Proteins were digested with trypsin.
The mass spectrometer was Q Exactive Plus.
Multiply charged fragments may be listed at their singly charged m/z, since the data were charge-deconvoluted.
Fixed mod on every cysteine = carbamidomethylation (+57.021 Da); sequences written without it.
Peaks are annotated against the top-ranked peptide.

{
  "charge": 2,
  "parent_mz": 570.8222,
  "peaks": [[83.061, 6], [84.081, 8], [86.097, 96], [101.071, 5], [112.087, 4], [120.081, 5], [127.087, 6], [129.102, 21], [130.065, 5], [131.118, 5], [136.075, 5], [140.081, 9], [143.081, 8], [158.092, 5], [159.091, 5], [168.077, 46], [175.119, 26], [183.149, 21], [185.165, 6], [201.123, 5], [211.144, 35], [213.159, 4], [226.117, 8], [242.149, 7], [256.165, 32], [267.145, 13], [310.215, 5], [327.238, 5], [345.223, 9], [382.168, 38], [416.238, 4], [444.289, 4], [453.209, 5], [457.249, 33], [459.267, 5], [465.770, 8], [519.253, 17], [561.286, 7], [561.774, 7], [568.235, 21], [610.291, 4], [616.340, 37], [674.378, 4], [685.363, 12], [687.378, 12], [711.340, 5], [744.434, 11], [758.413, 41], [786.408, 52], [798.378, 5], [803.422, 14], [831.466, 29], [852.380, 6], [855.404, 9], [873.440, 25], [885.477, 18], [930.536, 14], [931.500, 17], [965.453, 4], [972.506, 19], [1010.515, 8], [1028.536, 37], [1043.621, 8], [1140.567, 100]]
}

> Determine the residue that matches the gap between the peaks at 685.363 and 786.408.
The peaks are 101.045 apart, matching threonine (T) with residue mass 101.048.

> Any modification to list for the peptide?
Nope.

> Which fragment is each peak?
175.119,y(1) +R
457.249,y(4) +GPQ
685.363,y(6) +ID
786.408,y(7) +T
885.477,y(8) +V
143.081,b(2) +AA
256.165,b(3) +L
158.092,y(1)-NH3
86.097,immonium L/I
101.071,immonium Q
112.087,immonium R-NH3

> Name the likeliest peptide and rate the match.
AALVTIDGPQR
Confidence: firm, 99%
Alternatives: none

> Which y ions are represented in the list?
y1, y4, y6, y7 and y8.

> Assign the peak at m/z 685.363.
m/z 685.363 is y(6): the last 6 residues (IDGPQR), charge 1+.

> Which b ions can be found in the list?
b2 and b3.